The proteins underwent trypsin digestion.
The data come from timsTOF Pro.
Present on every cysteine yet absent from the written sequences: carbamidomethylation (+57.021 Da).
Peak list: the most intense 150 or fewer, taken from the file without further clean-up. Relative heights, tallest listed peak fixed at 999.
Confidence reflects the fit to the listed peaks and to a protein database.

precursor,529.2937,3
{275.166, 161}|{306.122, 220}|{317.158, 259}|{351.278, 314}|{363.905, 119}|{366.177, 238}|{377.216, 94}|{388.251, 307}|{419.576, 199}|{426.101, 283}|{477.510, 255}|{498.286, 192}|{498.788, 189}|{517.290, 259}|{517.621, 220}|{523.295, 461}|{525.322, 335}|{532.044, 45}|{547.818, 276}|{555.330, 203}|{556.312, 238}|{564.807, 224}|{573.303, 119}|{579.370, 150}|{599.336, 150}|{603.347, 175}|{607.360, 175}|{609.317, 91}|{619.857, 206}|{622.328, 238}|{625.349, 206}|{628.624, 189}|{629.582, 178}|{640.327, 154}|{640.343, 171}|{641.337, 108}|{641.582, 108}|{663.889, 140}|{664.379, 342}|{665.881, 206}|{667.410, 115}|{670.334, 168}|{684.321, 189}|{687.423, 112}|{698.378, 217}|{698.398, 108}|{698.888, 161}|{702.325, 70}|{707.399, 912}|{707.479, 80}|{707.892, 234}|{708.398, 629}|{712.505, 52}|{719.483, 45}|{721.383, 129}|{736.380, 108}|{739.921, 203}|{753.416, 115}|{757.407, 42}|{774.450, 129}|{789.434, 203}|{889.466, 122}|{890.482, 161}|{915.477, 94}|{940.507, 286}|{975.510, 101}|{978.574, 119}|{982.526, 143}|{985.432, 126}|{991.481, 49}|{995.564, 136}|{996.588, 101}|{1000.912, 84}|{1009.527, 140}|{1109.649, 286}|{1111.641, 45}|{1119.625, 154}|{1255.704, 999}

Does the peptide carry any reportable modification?
Modifications to report: none.

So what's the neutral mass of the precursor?
From (m/z − 1.00728) × 3 we get 1584.859 Da.

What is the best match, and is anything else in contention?
ATSAFINKIDHIQK, very high, 99%

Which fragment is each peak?
275.166 is y2 | 366.177 is int. IDH | 377.216 is y6(2+) | 388.251 is y3 | 498.286 is y8(2+) | 498.788 is y8(2+) 13C | 523.295 is p-H2O(3+) | 525.322 is y4 | 573.303 is b6-H2O | 619.857 is y10-NH3(2+) | 622.328 is y5-H2O | 640.343 is y5 | 663.889 is y11(2+) | 698.398 is y12-H2O(2+) | 698.888 is y12-NH3(2+) | 707.399 is y12(2+) | 753.416 is y6 | 995.564 is y8 | 1255.704 is y10

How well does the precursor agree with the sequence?
Theoretical m/z = 529.2947, thus error = -2.0 ppm.